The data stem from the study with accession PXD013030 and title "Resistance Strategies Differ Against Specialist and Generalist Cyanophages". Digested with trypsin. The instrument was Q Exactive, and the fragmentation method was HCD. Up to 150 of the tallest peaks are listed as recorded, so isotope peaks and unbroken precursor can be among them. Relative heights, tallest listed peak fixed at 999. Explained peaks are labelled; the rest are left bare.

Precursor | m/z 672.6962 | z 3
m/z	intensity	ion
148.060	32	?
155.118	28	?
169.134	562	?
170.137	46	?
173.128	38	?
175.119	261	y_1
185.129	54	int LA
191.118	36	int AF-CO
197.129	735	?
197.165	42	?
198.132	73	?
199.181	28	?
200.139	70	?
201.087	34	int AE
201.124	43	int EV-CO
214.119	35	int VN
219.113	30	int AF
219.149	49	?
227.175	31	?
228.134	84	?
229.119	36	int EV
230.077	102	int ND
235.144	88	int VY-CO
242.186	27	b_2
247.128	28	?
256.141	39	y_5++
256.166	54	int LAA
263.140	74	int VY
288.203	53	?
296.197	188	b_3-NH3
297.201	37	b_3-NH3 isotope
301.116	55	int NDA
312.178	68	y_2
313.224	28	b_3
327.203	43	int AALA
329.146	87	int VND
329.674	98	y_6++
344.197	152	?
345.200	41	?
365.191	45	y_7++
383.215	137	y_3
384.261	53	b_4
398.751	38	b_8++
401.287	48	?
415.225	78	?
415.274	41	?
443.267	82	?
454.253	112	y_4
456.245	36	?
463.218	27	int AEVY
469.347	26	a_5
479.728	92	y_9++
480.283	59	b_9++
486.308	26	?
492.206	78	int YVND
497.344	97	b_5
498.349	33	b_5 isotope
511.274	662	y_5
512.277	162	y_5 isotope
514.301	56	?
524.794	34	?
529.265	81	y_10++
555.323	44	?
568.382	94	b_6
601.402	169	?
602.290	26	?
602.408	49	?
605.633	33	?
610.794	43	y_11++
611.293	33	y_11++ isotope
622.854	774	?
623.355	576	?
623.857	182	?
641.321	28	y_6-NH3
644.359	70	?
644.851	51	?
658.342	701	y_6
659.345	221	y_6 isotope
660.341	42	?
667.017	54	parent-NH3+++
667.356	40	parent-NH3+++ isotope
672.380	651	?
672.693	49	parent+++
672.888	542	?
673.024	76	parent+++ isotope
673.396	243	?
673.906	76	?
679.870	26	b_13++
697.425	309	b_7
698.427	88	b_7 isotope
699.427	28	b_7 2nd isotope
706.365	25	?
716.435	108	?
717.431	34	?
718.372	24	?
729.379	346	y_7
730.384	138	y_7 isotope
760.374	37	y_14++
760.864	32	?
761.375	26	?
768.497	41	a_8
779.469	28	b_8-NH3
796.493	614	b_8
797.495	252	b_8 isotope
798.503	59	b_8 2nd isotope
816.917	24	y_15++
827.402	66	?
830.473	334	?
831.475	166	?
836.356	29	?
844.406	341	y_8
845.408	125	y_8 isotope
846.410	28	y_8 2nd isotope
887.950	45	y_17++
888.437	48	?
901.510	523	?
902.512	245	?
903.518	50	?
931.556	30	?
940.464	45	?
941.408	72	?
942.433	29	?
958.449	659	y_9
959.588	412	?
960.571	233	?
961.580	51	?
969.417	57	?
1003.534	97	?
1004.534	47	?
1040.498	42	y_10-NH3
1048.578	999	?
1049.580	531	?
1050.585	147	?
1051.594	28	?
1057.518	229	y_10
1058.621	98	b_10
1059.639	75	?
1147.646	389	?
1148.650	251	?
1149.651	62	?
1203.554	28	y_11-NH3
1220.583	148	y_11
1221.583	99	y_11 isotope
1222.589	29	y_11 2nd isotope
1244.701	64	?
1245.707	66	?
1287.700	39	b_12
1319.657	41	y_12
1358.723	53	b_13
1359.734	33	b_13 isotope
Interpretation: KLAALAEVYVNDAFGAAHR
Probability correct: 99%
Could also be: none
Modified residues: none; Mass error: +3.9 ppm; Intensity explained: 43%; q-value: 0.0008; Residues the ladder does not order: K1-L2